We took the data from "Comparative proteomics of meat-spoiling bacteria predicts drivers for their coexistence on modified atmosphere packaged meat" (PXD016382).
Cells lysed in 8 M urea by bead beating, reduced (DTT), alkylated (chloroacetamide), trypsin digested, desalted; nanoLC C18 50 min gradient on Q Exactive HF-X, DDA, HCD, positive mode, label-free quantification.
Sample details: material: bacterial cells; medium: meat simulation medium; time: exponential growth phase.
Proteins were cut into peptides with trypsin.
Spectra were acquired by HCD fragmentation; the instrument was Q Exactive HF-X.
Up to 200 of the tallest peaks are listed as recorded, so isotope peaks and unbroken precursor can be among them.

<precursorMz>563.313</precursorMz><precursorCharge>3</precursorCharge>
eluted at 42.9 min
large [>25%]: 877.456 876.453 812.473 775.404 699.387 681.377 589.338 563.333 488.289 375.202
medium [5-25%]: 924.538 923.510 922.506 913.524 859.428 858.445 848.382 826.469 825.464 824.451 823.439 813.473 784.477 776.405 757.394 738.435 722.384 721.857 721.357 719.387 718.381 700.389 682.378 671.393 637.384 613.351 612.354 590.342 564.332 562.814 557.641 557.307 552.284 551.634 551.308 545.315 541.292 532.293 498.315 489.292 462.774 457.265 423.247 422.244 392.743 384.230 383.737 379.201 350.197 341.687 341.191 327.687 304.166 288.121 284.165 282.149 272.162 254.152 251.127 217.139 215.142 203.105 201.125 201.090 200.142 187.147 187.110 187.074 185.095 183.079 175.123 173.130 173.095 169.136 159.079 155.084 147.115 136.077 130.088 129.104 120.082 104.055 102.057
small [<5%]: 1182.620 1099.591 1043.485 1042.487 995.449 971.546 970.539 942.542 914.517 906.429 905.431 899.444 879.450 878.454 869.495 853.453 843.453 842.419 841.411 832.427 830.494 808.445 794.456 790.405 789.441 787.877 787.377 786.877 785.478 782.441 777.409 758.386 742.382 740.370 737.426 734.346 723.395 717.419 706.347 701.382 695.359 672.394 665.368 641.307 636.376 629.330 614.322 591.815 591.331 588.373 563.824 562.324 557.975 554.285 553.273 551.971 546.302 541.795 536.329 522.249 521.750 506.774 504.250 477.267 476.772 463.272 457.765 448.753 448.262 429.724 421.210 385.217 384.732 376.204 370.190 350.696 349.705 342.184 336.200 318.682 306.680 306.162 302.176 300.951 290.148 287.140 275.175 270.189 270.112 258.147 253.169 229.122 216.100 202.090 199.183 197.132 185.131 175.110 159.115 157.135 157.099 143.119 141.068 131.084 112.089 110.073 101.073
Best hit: IRDINSLTGETLAER - almost certain, 99%
Modified residues: none
Molecular formula: C70H122N22O26
Matched intensity: 55%
Peak labels:
ion	m/z
Imm-E	102.06
Imm-R-NH3	112.09
internal TG-CO	131.08
internal TG-H2O	141.07
internal LA-CO	157.14
internal TG	159.08
internal AE-CO	173.10
internal SL-CO	173.13
y1	175.12
internal AE-H2O	183.08
internal LA	185.13
internal GE	187.07
internal LT-CO	187.15
internal LT-H2O	197.13
internal AE	201.09
internal SL	201.13
internal AE isotope	202.09
internal LT	215.14
internal DI	229.12
b2-NH3	253.17
internal LTG-H2O	254.15
internal TGE-H2O	270.11
internal LTG	272.16
internal SLT-H2O	284.17
y2-NH3	287.14
internal TGE	288.12
internal SLT	302.18
y2	304.17
b5^2+	306.68
b6-H2O^2+	341.19
b6-NH3^2+	341.69
b6^2+	350.20
b6^2+ isotope	350.70
y3	375.20
y3 isotope	376.20
y7-H2O^2+	379.20
y8-H2O^2+	429.72
b8-H2O^2+	448.26
b8-NH3^2+	448.75
b8^2+	457.27
b8^2+ isotope	457.77
b9-H2O^2+	476.77
b9-NH3^2+	477.27
y4	488.29
y4 isotope	489.29
b4	498.32
b10-H2O^2+	541.29
b10-H2O^2+ isotope	541.80
precursor-H2O^3+	557.31
precursor-H2O^3+ isotope	557.64
precursor-H2O^3+ 2nd isotope	557.98
y5	589.34
y5 isotope	590.34
b11-H2O^2+	591.82
b5	612.35
a6	671.39
a6 isotope	672.39
b6-H2O	681.38
b6-H2O isotope	682.38
b6	699.39
b6 isotope	700.39
y6	718.38
y6 isotope	719.39
y7	775.40
y7 isotope	776.41
y7 2nd isotope	777.41
a7	784.48
a7 isotope	785.48
b7-H2O	794.46
b7	812.47
b7 isotope	813.47
y8-H2O	858.45
y8-NH3	859.43
y8	876.45
y8 isotope	877.46
y8 2nd isotope	878.45
y8 3rd isotope	879.45
b8	913.52
a9	942.54
b9	970.54
b9 isotope	971.55
b10	1099.59
b11-H2O	1182.62